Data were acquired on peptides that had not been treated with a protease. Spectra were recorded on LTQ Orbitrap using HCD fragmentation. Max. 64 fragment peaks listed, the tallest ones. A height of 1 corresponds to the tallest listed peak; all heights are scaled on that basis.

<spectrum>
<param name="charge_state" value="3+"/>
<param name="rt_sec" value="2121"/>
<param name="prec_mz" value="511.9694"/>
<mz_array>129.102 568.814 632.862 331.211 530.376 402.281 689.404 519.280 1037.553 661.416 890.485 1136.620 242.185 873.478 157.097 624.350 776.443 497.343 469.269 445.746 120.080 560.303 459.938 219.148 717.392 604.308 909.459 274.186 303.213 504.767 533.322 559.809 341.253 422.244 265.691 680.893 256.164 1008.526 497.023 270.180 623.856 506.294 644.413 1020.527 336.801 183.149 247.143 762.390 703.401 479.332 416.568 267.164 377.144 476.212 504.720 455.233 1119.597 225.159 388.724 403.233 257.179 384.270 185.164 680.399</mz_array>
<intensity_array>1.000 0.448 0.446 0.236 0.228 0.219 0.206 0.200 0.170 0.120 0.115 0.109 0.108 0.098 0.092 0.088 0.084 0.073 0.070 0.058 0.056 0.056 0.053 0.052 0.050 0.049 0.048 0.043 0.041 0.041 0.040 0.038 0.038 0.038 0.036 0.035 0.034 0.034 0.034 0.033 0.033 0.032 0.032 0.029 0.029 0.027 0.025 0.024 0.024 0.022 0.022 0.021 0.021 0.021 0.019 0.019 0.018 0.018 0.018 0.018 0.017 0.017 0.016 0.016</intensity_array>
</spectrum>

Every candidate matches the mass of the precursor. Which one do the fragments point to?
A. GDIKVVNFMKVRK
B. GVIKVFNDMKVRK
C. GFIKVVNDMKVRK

The answer is GVIKVFNDMKVRK, option B.

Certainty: 0.99
Marked peaks: {"120.080": "imm(F)", "129.102": "a2", "157.097": "b2", "219.148": "int. VF-CO", "242.185": "a3", "247.143": "int. VF", "257.179": "y4-NH3++", "265.691": "y4++", "270.180": "b3", "303.213": "y2", "331.211": "y5++", "341.253": "int. VIK", "377.144": "int. FND", "384.270": "y3-H2O", "388.724": "y6++", "402.281": "y3", "422.244": "y10+++", "445.746": "y7++", "459.938": "y11+++", "476.212": "int. VFND", "479.332": "b5-H2O", "497.343": "b5", "506.294": "p-NH3+++", "519.280": "y8++", "530.376": "y4", "559.809": "y9-H2O++", "560.303": "y9-NH3++", "568.814": "y9++", "623.856": "y10-H2O++", "624.350": "y10-NH3++", "632.862": "y10++", "644.413": "b6", "661.416": "y5", "680.399": "y11-H2O++", "680.893": "y11-NH3++", "689.404": "y11++", "776.443": "y6", "873.478": "b8", "890.485": "y7", "1020.527": "y8-NH3", "1037.553": "y8", "1119.597": "y9-NH3", "1136.620": "y9"}